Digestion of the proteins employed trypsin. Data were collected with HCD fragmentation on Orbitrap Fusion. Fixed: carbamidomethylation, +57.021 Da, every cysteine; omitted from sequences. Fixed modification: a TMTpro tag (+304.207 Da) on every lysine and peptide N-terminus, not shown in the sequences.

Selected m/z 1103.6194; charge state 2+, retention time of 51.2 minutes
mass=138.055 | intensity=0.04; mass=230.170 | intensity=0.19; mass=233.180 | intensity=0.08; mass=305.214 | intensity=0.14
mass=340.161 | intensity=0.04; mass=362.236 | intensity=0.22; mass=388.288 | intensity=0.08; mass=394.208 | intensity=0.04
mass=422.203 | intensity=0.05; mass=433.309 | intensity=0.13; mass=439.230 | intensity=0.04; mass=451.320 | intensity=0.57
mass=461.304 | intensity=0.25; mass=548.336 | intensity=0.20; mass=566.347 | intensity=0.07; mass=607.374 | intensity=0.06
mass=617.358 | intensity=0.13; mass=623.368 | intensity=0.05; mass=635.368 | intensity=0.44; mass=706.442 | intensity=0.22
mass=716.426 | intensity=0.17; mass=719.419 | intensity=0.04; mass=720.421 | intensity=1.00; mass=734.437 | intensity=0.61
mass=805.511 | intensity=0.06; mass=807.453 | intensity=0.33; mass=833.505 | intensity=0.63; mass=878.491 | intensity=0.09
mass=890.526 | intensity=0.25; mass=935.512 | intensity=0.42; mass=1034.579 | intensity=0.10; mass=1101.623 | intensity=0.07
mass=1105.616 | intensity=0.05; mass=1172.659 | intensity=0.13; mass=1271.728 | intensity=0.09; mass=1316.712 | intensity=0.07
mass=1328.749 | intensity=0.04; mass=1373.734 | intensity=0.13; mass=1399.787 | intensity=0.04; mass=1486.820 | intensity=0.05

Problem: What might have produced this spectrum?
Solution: GVSSVVGPNAVGASPGDK
Reliability: 0.99
Other contenders: none

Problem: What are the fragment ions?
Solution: 305.214 (whole tag), 340.161 (internal-GPNA), 362.236 (b1), 433.309 (a2), 439.230 (internal-PNAVG), 451.320 (y1), 461.304 (b2), 548.336 (b3), 566.347 (y2), 607.374 (a4), 617.358 (b4-H2O), 623.368 (y3), 635.368 (b4), 706.442 (a5), 716.426 (b5-H2O), 720.421 (y4), 734.437 (b5), 805.511 (a6), 807.453 (y5), 833.505 (b6), 878.491 (y6), 890.526 (b7), 935.512 (y7), 1034.579 (y8), 1101.623 (b9), 1105.616 (y9), 1172.659 (b10), 1271.728 (b11), 1316.712 (y11), 1328.749 (b12), 1373.734 (y12), 1399.787 (b13), 1486.820 (b14)

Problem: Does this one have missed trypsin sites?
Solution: It has none.

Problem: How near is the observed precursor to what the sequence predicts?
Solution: Against the calculated m/z of 1103.6198, the error is -0.4 ppm.

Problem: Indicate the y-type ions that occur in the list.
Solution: y1, y2, y3, y4, y5, y6, y7, y8, y9, y11 and y12.